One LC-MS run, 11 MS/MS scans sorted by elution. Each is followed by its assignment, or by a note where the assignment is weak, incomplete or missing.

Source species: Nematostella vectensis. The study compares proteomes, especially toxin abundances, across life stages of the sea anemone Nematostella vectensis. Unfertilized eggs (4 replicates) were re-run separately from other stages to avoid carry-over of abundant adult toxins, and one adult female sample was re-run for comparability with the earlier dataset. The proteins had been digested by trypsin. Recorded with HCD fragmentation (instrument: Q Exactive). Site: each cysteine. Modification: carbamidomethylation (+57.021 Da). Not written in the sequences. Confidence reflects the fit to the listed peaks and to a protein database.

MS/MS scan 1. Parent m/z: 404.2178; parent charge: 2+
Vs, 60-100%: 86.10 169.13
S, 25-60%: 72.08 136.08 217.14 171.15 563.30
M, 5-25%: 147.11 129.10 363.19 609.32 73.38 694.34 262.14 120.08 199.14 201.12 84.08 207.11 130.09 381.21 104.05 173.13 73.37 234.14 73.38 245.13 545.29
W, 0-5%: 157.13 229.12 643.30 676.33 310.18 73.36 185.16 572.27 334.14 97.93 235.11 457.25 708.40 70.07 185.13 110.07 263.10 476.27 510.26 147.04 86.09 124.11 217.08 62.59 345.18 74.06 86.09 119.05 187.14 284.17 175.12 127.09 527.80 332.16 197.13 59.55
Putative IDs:
- LMSLTDK (0.99)
Chemical formula: C34H62N8O12S
Taxon: Nematostella vectensis
Order not shown by the fragments: none
Matched peaks:
m/z 74.06: Imm-T
m/z 84.08: Imm-K-NH3
m/z 86.10: Imm-L/I
m/z 104.05: Imm-M
m/z 129.10: y1-H2O
m/z 130.09: y1-NH3
m/z 147.11: y1
m/z 173.13: internal SL-CO
m/z 201.12: internal SL
m/z 217.08: internal TD
m/z 217.14: a2
m/z 245.13: b2
m/z 262.14: y2
m/z 332.16: b3
m/z 345.18: y3-H2O
m/z 363.19: y3
m/z 476.27: y4
m/z 545.29: y5-H2O
m/z 563.30: y5
m/z 676.33: y6-H2O
m/z 694.34: y6
Looks chimeric with: VVVEFSK/2 at m/z 404.23, with b2 199.14, y2 234.14, y3 381.21, y4 510.26, y5 609.32, y6 708.40

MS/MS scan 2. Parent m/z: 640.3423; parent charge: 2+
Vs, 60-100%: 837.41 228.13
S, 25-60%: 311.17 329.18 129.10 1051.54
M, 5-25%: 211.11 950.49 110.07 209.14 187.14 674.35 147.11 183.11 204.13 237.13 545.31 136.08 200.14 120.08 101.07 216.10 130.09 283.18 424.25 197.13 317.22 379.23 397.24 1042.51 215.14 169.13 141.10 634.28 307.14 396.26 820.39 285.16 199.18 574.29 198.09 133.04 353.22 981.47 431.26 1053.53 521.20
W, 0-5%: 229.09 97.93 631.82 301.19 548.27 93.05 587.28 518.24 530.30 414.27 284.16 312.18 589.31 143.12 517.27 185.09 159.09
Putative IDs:
- LNTIYENNLGK as its M+1 isotope (0.90)
Chemical formula: C56H91N15O19
Order not shown by the fragments: L1-N2
Matched peaks:
m/z 129.10: y1-H2O
m/z 130.09: y1-NH3
m/z 136.08: Imm-Y
m/z 147.11: y1
m/z 187.14: internal TI-CO
m/z 197.13: internal TI-H2O
m/z 198.09: internal NT-H2O
m/z 200.14: a2
m/z 204.13: y2
m/z 211.11: b2-NH3
m/z 215.14: internal TI
m/z 216.10: internal NT
m/z 228.13: b2
m/z 229.09: internal NN
m/z 285.16: internal NLG
m/z 301.19: a3
m/z 311.17: b3-H2O
m/z 317.22: y3
m/z 329.18: b3
m/z 424.25: b4-H2O
m/z 431.26: y4
m/z 517.27: y9-H2O^2+
m/z 521.20: internal YENN
m/z 545.31: y5
m/z 574.29: y10-H2O^2+
m/z 674.35: y6
m/z 820.39: y7-NH3
m/z 837.41: y7
m/z 950.49: y8
m/z 1051.54: y9

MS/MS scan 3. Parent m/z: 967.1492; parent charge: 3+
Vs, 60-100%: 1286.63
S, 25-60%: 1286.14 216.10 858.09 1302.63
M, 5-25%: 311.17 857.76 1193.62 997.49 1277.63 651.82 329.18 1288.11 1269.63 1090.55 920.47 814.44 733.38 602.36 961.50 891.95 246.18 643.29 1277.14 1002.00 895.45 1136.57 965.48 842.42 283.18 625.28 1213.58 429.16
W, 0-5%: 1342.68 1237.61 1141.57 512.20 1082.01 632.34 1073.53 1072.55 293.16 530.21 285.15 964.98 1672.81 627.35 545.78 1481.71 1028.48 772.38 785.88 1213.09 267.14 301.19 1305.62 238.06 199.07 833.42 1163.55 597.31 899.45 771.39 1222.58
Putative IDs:
- NTLPSDETIKQELQPDEFPDRAEVK (0.99)
Chemical formula: C125H199N33O46
Taxon: Nematostella vectensis
Order not shown by the fragments: N1-T2, S5-D6, E7-I9, K10-Q11, E12-Q14, P15-D16, P19-D20, R21-E23, V24-K25
Matched peaks:
m/z 199.07: b2-NH3
m/z 216.10: b2
m/z 246.18: y2
m/z 301.19: a3
m/z 311.17: b3-H2O
m/z 329.18: b3
m/z 429.16: internal PSDE
m/z 530.21: internal PSDET
m/z 545.78: y9^2+
m/z 602.36: y5
m/z 643.29: internal PSDETI
m/z 651.82: y11^2+
m/z 814.44: y7
m/z 857.76: y22^3+
m/z 858.09: y22^3+ iso1
m/z 895.45: y23^3+
m/z 961.50: y8
m/z 964.98: y16^2+
m/z 965.48: y16^2+ iso1
m/z 1072.55: y9-H2O
m/z 1073.53: y9-NH3
m/z 1090.55: y9
m/z 1136.57: y19^2+
m/z 1237.61: y21^2+
m/z 1277.63: y22-NH3^2+
m/z 1302.63: y11
m/z 1342.68: y23^2+
m/z 1672.81: y14

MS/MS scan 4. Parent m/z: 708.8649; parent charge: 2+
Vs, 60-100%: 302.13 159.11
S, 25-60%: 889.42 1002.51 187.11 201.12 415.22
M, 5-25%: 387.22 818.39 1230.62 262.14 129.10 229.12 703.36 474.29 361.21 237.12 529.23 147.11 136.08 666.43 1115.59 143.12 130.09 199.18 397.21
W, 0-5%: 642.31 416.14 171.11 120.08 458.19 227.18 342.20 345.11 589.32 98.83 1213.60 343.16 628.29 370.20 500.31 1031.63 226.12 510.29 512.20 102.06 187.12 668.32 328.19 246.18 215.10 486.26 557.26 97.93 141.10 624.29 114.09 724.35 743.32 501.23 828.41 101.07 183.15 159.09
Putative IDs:
- SVDIIADNDLVDK (0.99)
Chemical formula: C60H101N15O24
Taxon: Nematostella vectensis
Order not shown by the fragments: S1-V2
Matched peaks:
m/z 129.10: y1-H2O
m/z 130.09: y1-NH3
m/z 147.11: y1
m/z 159.11: a2
m/z 187.11: b2
m/z 199.18: internal II-CO
m/z 201.12: internal DI-CO
m/z 215.10: internal VD
m/z 227.18: internal II
m/z 229.12: internal DI
m/z 262.14: y2
m/z 302.13: b3
m/z 328.19: internal VDI
m/z 342.20: internal DII
m/z 343.16: internal NDL
m/z 345.11: internal DND
m/z 361.21: y3
m/z 387.22: a4
m/z 397.21: b4-H2O
m/z 415.22: b4
m/z 416.14: internal ADND
m/z 458.19: internal DNDL
m/z 474.29: y4
m/z 510.29: b5-H2O
m/z 589.32: y5
m/z 703.36: y6
m/z 818.39: y7
m/z 828.41: b8
m/z 889.42: y8
m/z 1002.51: y9
m/z 1115.59: y10
m/z 1213.60: y11-NH3
m/z 1230.62: y11

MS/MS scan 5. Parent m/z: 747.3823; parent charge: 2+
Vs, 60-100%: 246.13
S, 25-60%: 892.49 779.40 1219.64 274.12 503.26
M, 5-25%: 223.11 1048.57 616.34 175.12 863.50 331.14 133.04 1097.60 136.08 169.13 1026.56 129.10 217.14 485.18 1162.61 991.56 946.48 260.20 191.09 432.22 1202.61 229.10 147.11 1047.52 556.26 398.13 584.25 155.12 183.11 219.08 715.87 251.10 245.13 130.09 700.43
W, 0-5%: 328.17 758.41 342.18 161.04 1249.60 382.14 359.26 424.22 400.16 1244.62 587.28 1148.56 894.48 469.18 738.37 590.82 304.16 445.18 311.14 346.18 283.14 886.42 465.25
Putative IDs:
- LMTTTGMNLENLR (0.90)
Chemical formula: C61H108N18O21S2
Taxon: Nematostella vectensis
Order not shown by the fragments: L1-M2, G6-M7, N8-L12
Matched peaks:
m/z 175.12: y1
m/z 217.14: a2
m/z 245.13: b2
m/z 328.17: b3-H2O
m/z 346.18: b3
m/z 587.28: b6-H2O
m/z 738.37: parent-H2O^2+
m/z 758.41: y6
m/z 946.48: y8
m/z 1047.52: y9
Looks chimeric with: CLGNGVLYIAQER/2 at m/z 746.88, with b2 274.12, y2 304.16, b3 331.14, y3 432.22, b4 445.18, y4 503.26, y5 616.34, y6 779.40, y7 892.49, y8 991.56, y9 1048.57, y10 1162.61, y11 1219.64

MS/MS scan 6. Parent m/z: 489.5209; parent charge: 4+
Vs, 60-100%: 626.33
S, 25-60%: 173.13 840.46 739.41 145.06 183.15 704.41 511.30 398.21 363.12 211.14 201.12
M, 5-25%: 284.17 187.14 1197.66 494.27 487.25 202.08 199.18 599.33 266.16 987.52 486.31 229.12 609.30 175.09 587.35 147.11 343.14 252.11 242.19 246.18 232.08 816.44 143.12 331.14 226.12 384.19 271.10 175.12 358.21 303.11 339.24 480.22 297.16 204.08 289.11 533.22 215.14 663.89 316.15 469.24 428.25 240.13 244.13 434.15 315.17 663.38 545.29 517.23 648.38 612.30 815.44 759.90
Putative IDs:
- SGGSLDIKPLFTIDINHK (0.99)
Chemical formula: C88H143N23O27
Order not shown by the fragments: S1-G2, L5-D6, P9-L10
Matched peaks:
m/z 145.06: b2
m/z 147.11: y1
m/z 173.13: internal SL-CO
m/z 183.15: internal PL-CO
m/z 187.14: internal TI-CO
m/z 201.12: internal SL
m/z 202.08: b3
m/z 211.14: internal PL
m/z 215.14: internal TI
m/z 229.12: internal LD
m/z 242.19: internal IK
m/z 252.11: internal NH
m/z 266.16: y2-H2O
m/z 271.10: b4-H2O
m/z 284.17: y2
m/z 289.11: b4
m/z 315.17: internal GGSL
m/z 316.15: internal SLD
m/z 339.24: internal IKP
m/z 358.21: internal PLF
m/z 384.19: b5-H2O
m/z 398.21: y3
m/z 480.22: internal DINH
m/z 494.27: y8^2+
m/z 511.30: y4
m/z 517.23: b6
m/z 599.33: y10^2+
m/z 609.30: y5-NH3
m/z 612.30: b7-H2O
m/z 626.33: y5
m/z 663.38: y11^2+
m/z 663.89: y11^2+ iso1
m/z 739.41: y6
m/z 840.46: y7
m/z 987.52: y8
m/z 1197.66: y10

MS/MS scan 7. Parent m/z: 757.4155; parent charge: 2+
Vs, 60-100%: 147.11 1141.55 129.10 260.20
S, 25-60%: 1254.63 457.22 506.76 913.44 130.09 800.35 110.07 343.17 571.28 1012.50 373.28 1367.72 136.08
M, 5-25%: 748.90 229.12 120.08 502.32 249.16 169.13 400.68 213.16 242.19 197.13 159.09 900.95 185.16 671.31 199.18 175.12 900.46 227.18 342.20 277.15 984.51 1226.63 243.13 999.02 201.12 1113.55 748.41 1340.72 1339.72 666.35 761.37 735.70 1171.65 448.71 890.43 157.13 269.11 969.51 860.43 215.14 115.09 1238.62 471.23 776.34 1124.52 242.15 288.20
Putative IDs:
- LDGAEADQIIDLLK (0.75)
Matched peaks:
m/z 129.10: y1-H2O
m/z 130.09: y1-NH3
m/z 147.11: y1
m/z 199.18: internal II-CO
m/z 201.12: a2
m/z 227.18: internal II
m/z 229.12: b2
m/z 242.15: internal QI
m/z 242.19: y2-H2O
m/z 260.20: y2
m/z 373.28: y3
m/z 748.41: parent-H2O^2+
m/z 748.90: parent-NH3^2+
m/z 800.35: b8
m/z 913.44: b9
m/z 1113.55: a11
m/z 1124.52: b11-NH3
m/z 1141.55: b11
m/z 1226.63: a12
m/z 1254.63: b12
m/z 1339.72: a13
m/z 1340.72: a13 iso1
m/z 1367.72: b13

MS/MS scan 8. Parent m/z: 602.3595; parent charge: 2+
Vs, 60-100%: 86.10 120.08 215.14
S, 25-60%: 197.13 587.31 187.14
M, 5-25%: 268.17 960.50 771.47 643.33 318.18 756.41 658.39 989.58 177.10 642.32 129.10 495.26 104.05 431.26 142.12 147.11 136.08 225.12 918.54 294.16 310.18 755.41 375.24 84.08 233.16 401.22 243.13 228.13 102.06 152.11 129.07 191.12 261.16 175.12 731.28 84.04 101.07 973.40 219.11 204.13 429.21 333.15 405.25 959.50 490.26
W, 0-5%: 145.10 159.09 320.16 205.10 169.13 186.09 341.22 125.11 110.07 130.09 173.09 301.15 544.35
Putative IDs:
- LTAFINILNGK (0.99)
Chemical formula: C56H94N14O15
Taxon: Nematostella vectensis
Order not shown by the fragments: L1-T2
Matched peaks:
m/z 84.08: Imm-K-NH3
m/z 86.10: Imm-L/I
m/z 120.08: Imm-F
m/z 129.10: y1-H2O
m/z 130.09: y1-NH3
m/z 145.10: internal TA-CO
m/z 147.11: y1
m/z 173.09: internal TA
m/z 187.14: a2
m/z 191.12: internal AF-CO
m/z 197.13: b2-H2O
m/z 204.13: y2
m/z 215.14: b2
m/z 219.11: internal AF
m/z 228.13: internal IN
m/z 233.16: internal FI-CO
m/z 261.16: internal FI
m/z 268.17: b3-H2O
m/z 301.15: y3-NH3
m/z 318.18: y3
m/z 320.16: internal TAF
m/z 341.22: internal INI
m/z 431.26: y4
m/z 544.35: y5
m/z 658.39: y6
m/z 771.47: y7
m/z 918.54: y8
m/z 989.58: y9

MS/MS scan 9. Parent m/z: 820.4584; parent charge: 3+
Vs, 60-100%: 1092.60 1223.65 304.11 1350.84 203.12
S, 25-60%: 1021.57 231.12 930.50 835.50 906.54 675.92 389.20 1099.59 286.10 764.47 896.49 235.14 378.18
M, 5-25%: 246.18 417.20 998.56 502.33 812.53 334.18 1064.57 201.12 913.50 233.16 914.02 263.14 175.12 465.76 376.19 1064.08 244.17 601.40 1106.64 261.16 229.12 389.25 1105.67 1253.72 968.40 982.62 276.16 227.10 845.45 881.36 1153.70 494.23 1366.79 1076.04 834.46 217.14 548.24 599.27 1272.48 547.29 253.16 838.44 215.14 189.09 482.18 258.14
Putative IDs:
- SVFLQAHIPLFLYPFLHTTSK (0.90)
Chemical formula: C121H179N27O28
Taxon: Nematostella vectensis
Order not shown by the fragments: S1-F3, L4-I8, P9-L10, P14-K21
Matched peaks:
m/z 334.18: b3
m/z 465.76: y8^2+
m/z 547.29: y9^2+
m/z 896.49: b8
m/z 930.50: y8
m/z 1106.64: b10
m/z 1253.72: b11
m/z 1366.79: b12

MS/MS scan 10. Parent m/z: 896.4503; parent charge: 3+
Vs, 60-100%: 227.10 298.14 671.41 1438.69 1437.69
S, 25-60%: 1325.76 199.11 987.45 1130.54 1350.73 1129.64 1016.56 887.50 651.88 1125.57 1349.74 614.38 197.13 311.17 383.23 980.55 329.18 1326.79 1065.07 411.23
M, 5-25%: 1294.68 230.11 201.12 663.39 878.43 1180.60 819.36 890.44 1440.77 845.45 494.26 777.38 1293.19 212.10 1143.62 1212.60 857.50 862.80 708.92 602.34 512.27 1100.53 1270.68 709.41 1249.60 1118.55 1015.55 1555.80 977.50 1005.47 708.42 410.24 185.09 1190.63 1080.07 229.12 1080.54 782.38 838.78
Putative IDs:
- QTVVTCGSDALDDPVLEAIEEAVKK (0.90)
Chemical formula: C114H191N29O43S
Taxon: Nematostella vectensis
Order not shown by the fragments: Q1-T2, T5-L11, P14-V15, E17-K25
Matched peaks:
m/z 212.10: b2-H2O
m/z 230.11: b2
m/z 311.17: b3-H2O
m/z 329.18: b3
m/z 410.24: b4-H2O
m/z 411.23: b4-NH3
m/z 512.27: b5-NH3
m/z 663.39: y12^2+
m/z 890.44: parent-H2O^3+
m/z 1016.56: y9
m/z 1129.64: y10
m/z 1130.54: y21^2+
m/z 1325.76: y12
m/z 1440.77: y13
m/z 1555.80: y14

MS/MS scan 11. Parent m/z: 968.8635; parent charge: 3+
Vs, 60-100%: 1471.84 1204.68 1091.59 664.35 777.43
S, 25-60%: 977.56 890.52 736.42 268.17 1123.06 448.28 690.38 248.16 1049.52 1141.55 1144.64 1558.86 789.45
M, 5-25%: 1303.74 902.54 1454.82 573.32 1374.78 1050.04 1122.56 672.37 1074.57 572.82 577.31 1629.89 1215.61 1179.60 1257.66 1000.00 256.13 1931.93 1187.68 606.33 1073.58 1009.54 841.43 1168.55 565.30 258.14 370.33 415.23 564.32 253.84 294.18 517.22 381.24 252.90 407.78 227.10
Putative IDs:
- LAFTTGVVLANGMASPAVLNSLLSESLTK (0.99)
Chemical formula: C129H218N32O41S
Taxon: Nematostella vectensis
Order not shown by the fragments: L1-V7, A10-G12, S26-L27, T28-K29
Matched peaks:
m/z 248.16: y2
m/z 256.13: internal ASP
m/z 258.14: internal TGV
m/z 268.17: internal PAV
m/z 415.23: b4-H2O
m/z 448.28: y4
m/z 577.31: y5
m/z 664.35: y6
m/z 672.37: b7-H2O
m/z 690.38: b7
m/z 736.42: y14^2+
m/z 777.43: y7
m/z 789.45: b8
m/z 890.52: y8
m/z 902.54: b9
m/z 977.56: y9
m/z 1050.04: y21-NH3^2+
m/z 1073.58: y10-H2O
m/z 1074.57: y10-NH3
m/z 1091.59: y10
m/z 1144.64: b12
m/z 1204.68: y11
m/z 1257.66: b13-H2O
m/z 1303.74: y12
m/z 1374.78: y13
m/z 1454.82: y14-NH3
m/z 1471.84: y14
m/z 1558.86: y15
m/z 1629.89: y16